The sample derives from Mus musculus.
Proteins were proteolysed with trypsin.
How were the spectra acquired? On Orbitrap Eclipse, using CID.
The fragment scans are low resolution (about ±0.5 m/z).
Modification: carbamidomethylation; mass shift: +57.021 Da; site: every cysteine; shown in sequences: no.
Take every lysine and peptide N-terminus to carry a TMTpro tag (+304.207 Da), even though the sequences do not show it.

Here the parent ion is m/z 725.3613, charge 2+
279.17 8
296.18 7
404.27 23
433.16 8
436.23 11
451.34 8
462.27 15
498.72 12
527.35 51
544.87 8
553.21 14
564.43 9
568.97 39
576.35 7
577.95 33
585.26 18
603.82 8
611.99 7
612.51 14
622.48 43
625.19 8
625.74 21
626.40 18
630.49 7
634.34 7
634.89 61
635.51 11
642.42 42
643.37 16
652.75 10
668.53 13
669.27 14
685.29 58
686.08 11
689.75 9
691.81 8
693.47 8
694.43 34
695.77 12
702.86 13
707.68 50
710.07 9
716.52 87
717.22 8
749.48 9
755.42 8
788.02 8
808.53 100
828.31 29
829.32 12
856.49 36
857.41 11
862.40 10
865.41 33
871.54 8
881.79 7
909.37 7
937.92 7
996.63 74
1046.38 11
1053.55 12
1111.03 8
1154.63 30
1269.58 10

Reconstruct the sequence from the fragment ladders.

Charge 2+ and m/z 725.3613 put the neutral mass of the precursor at 1448.708 Da.

y ions, from the C-terminus, starting at water plus a proton (19.018):
y2 296.18: +277.16 = a gap consistent with N + Y
y? 585.26: +289.08 = a gap consistent with C(+57.02) + E
y? 642.42: +57.16 = G
y? 828.31: +185.89 = W
y? 1046.38: +218.07 = a gap consistent with A + F, or A + M(+15.99), or M + S
Taking the last y ion from MH+ leaves 403.34 = V with the terminal +304.21

Here is the b series, read from the N-terminus and starting from a proton (1.007):
b1 404.27: +403.26 = V with the terminal +304.21
b3 622.48: +218.21 = a gap consistent with A + F, or A + M(+15.99), or M + S
b4 808.53: +186.05 = W
b5 865.41: +56.88 = G
b6 996.63: +131.22 = M
b7 1053.55: +56.92 = G
b8 1154.63: +101.08 = T
What is left from the last b ion to MH+ less water: 277.07 = a gap consistent with N + Y

What the steps support is V(218.21 Da)WGMGT(277.16 Da); they leave the rest open.

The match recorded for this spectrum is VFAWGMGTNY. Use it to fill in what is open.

FA accounts for the 218.21 gap (calc. 218.106).
NY accounts for the 277.16 gap (calc. 277.106).
The whole peptide comes to 1448.708 Da, against 1448.708 measured.

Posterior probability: 0.99
Peak annotations:
  279.17 y2-17
  296.18 y2
  404.27 b1
  436.23 y4-18
  585.26 y5
  622.48 b3
  625.19 y6-17
  642.42 y6
  643.37 y6 M+1
  716.52 precursor-18(2+)
  717.22 precursor-17(2+)
  808.53 b4
  828.31 y7
  829.32 y7 M+1
  865.41 b5
  996.63 b6
  1046.38 y9
  1053.55 b7
  1154.63 b8